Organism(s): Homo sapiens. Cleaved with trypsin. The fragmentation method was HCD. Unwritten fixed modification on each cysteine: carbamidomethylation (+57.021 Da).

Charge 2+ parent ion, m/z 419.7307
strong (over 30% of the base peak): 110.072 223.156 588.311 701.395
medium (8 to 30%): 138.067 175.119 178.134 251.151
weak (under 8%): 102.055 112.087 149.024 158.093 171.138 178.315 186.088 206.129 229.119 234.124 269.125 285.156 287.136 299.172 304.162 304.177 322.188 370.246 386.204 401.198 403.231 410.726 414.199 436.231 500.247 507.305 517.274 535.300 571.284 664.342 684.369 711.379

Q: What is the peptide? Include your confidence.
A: HIANVER (high)

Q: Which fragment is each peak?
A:
175.12: y_1
304.16: y_2
403.23: y_3
517.27: y_4
588.31: y_5
701.40: y_6
251.15: b_2
322.19: b_3
436.23: b_4
535.30: b_5
664.34: b_6
158.09: y_1-NH3
287.14: y_2-NH3
386.20: y_3-NH3
500.25: y_4-NH3
571.28: y_5-NH3
684.37: y_6-NH3
304.18: b_3-H2O
223.16: a_2
507.31: a_5
410.73: prec-H2O^2
186.09: AN internal
229.12: VE internal
285.16: ANV internal
299.17: IAN internal
414.20: ANVE internal
102.06: imm(E)
110.07: imm(H)
112.09: imm(R-NH3)

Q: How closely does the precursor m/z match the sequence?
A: Computed m/z 419.7301, giving +1.4 ppm error.

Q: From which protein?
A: Gelsolin (GSN, P06396), residues 413 to 419 (shared; other genes: 1).

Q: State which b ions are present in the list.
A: b2, b3, b4, b5 and b6.

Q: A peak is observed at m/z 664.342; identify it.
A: For m/z 664.342, the assignment is b_6: the first 6 residues (HIANVE), charge 1+.